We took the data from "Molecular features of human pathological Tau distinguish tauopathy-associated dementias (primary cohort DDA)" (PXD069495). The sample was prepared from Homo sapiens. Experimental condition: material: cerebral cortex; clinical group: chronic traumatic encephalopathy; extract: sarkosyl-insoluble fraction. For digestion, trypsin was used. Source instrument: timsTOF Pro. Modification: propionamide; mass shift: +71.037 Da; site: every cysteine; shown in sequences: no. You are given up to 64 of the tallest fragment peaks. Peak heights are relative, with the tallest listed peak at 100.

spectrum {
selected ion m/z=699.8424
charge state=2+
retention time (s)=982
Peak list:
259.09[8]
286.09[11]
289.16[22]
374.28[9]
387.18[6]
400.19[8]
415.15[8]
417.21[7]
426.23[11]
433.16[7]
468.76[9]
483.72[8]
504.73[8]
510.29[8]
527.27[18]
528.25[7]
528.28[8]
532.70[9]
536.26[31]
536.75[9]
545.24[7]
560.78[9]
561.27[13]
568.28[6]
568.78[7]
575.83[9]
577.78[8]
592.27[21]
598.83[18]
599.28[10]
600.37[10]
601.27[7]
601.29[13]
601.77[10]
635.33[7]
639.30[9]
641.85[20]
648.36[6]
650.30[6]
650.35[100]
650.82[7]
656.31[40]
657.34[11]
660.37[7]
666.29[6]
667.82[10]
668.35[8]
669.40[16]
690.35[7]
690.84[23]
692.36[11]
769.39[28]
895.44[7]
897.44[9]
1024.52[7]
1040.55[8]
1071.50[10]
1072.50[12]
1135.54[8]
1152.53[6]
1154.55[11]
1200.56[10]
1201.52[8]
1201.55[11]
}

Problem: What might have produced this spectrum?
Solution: VVECQLETHNR
How sure: 0.99

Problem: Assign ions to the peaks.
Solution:
m/z 289.16: y2
m/z 426.23: y3
m/z 527.27: y4
m/z 536.26: y8^2
m/z 545.24: internal ECQL
m/z 592.27: y9-NH3^2
m/z 650.30: y10^2
m/z 656.31: y5
m/z 690.84: parent-H2O^2
m/z 769.39: y6
m/z 897.44: y7
m/z 1071.50: y8
m/z 1072.50: y8 iso1
m/z 1200.56: y9

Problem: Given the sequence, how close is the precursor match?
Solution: m/z calculated: 699.8434. Resulting error: -1.4 ppm.

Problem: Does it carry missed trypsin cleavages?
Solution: Count: 0.

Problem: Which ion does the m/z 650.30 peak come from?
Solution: The signal at m/z 650.30 corresponds to y10^2, namely the last 10 residues (VECQLETHNR), charge 2+.

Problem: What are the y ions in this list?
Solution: y2, y3, y4, y5, y6, y7, y8, y9 and y10.